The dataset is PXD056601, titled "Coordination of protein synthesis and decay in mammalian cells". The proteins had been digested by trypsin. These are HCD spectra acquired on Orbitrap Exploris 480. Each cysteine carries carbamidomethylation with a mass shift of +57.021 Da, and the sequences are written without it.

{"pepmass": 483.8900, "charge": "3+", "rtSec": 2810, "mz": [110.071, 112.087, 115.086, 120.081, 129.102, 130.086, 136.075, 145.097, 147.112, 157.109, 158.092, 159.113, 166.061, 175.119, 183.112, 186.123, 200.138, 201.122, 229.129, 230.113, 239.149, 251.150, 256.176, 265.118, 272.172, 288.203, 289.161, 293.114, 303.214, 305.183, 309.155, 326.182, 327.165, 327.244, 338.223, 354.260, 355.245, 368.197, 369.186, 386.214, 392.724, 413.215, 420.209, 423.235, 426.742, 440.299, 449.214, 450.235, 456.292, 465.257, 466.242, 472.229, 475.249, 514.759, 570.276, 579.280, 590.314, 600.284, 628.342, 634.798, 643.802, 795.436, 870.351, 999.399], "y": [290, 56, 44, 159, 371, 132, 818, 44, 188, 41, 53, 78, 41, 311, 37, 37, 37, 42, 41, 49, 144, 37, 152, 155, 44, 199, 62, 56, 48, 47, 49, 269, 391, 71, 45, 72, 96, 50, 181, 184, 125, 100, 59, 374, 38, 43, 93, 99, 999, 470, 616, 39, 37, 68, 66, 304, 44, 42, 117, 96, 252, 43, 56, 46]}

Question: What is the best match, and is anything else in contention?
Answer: YEEEDRPNEIR, confident, 99%

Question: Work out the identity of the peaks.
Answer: 175.119 y1, 288.203 y2, 628.342 y5, 392.724 y6²⁺, 450.235 y7²⁺, 514.759 y8²⁺, 579.280 y9²⁺, 643.802 y10²⁺, 293.114 b2, 157.109 y1-H2O, 158.092 y1-NH3, 570.276 y9-H2O²⁺, 634.798 y10-H2O²⁺, 265.118 a2, 369.186 internal-DRP, 112.087 immonium R-NH3, 136.075 immonium Y

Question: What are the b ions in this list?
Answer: b2.

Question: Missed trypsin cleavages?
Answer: Count: 0.

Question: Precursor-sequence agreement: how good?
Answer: The calculated m/z is 483.8917, so the error is -3.5 ppm.

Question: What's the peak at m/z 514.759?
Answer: m/z 514.759 is labelled y8²⁺, which refers to the last 8 residues (EDRPNEIR), charge 2+.